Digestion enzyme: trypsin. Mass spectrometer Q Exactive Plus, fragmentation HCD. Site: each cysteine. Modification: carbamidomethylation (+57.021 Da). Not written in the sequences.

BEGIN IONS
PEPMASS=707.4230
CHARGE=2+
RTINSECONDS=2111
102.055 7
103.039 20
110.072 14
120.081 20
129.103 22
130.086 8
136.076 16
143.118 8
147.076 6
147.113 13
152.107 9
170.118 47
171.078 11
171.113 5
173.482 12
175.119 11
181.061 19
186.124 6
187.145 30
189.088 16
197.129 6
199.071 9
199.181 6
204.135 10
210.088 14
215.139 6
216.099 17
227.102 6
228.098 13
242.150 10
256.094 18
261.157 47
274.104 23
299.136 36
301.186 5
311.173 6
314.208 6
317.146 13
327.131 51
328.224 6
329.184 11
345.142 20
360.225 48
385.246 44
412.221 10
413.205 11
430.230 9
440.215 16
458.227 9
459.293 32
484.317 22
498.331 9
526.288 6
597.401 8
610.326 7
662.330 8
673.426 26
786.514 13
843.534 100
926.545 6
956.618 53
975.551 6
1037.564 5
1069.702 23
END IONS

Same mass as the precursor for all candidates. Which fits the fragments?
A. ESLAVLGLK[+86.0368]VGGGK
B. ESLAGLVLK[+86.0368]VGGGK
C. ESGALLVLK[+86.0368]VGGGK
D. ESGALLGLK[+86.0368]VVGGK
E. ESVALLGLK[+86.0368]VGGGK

The answer is ESGALLGLK[+86.0368]VVGGK, option D. For the b and y ions, the match counts are 3 for A, 6 for B, 9 for C, 13 for D and 3 for E.

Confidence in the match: 90%
Explained peaks: 147.113 (y1+); 204.135 (y2+); 261.157 (y3+); 360.225 (y4+); 459.293 (y5+); 673.426 (y6+); 786.514 (y7+); 843.534 (y8+); 956.618 (y9+); 1069.702 (y10+); 274.104 (b3+); 345.142 (b4+); 458.227 (b5+); 129.103 (y1-H2O+); 130.086 (y1-NH3+); 186.124 (y2-H2O+); 385.246 (y7-NH3++); 199.071 (b2-H2O+); 256.094 (b3-H2O+); 327.131 (b4-H2O+); 440.215 (b5-H2O+); 610.326 (b7-H2O+); 102.055 (a1+); 189.088 (a2+); 317.146 (a4+); 430.230 (a5+); 143.118 (int. LG-CO); 171.113 (int. LG); 216.099 (int. SGA); 242.150 (int. GAL); 314.208 (int. K[+86.0368]V); 328.224 (int. LK[+86.0368]); 329.184 (int. SGAL); 484.317 (int. GLK[+86.0368]V); 498.331 (int. LGLK[+86.0368])